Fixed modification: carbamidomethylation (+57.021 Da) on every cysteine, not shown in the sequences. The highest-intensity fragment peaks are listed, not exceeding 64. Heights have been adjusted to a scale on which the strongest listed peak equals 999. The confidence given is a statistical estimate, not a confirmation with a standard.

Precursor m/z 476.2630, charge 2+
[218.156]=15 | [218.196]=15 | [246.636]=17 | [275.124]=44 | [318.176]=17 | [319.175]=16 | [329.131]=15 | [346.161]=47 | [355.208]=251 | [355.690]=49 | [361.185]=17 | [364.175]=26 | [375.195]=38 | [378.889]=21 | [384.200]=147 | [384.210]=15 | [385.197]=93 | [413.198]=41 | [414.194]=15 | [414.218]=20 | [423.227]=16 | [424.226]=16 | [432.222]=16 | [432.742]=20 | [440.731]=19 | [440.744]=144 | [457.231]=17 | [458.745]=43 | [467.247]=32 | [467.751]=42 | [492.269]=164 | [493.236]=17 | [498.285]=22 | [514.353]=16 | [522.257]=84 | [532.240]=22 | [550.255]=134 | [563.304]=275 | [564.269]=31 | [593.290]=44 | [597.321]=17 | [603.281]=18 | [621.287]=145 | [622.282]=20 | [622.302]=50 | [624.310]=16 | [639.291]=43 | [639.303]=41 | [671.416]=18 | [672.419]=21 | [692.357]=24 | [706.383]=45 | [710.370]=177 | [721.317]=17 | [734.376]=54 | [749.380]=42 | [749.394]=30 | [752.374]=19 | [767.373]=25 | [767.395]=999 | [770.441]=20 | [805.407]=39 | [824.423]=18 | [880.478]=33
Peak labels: 355.21 y(3) +HAK, 492.27 y(4) +H, 246.64 y(4)²⁺, 563.30 y(5) +A, 710.37 y(6) +F, 355.69 y(6)²⁺, 767.40 y(7) +G, 384.20 y(7)²⁺, 880.48 y(8) +L, 440.74 y(8)²⁺, 597.32 b(6), 734.38 b(7) +H, 805.41 b(8) +A, 432.22 y(8)-NH3²⁺, 706.38 a(7), 467.75 prec-NH3²⁺, 275.12 int(HH), 346.16 int(AHH)
Assignment: ALGFAHHAK, high
Mods: none; Molecular formula: C44H66N14O10; Precursor mass error: +3.0 ppm; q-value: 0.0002; Source protein: Archaeal histone A (NEF87_000915, A0ABY6HML1); Protein's organism: Candidatus Lokiarchaeum; Order taken from the database: none

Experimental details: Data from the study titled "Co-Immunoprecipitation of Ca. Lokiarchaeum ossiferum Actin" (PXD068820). In terms of species, the sample is from Candidatus Lokiarchaeum ossiferum. Recorded for this sample: material: formaldehyde-crosslinked cell lysate; treatment: IgG beads (control); extract: immunoprecipitation, on-bead digest. Protease for the digest: trypsin. MS instrument: timsTOF HT.